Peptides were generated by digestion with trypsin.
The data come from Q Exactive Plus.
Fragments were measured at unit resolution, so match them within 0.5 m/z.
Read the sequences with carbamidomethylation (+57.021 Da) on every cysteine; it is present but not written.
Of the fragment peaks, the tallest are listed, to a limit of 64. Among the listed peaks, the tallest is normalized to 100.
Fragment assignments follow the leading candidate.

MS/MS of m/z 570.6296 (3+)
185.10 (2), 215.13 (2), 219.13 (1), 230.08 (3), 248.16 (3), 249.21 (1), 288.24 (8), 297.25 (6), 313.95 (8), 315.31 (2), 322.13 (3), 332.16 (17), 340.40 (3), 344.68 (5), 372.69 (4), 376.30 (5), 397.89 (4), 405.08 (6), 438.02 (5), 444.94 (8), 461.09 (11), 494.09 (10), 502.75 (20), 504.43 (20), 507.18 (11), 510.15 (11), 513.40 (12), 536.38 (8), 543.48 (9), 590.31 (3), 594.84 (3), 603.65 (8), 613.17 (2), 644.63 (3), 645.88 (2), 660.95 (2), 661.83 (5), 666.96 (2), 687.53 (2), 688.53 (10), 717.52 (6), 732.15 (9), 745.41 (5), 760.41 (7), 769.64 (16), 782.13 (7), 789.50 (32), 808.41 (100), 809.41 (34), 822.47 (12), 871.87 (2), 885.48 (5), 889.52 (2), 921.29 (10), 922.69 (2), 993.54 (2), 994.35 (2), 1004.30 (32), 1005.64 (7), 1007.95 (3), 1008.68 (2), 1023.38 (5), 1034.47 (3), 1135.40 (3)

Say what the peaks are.
| m/z | ion |
|---|---|
| 248.16 | y2 |
| 288.24 | y5++ |
| 376.30 | y3 |
| 444.94 | y8++ |
| 461.09 | b9++ |
| 502.75 | b10-H2O++ |
| 504.43 | y4 |
| 594.84 | b12-H2O++ |
| 603.65 | b12++ |
| 688.53 | y6 |
| 732.15 | b14++ |
| 769.64 | y14++ |
| 789.50 | y7 |
| 822.47 | b8 |

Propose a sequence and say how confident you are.
TASTNTM[Oxidation]VVTIAQQTK
Assignment confidence: high, 99%
Next best: -

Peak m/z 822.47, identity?
Peak m/z 822.47 -> b8: the first 8 residues (TASTNTMV), charge 1+.

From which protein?
Methyl-accepting chemotaxis protein McpA (mcpA, P39214), residues 158 to 173.

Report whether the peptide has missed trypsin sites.
Zero.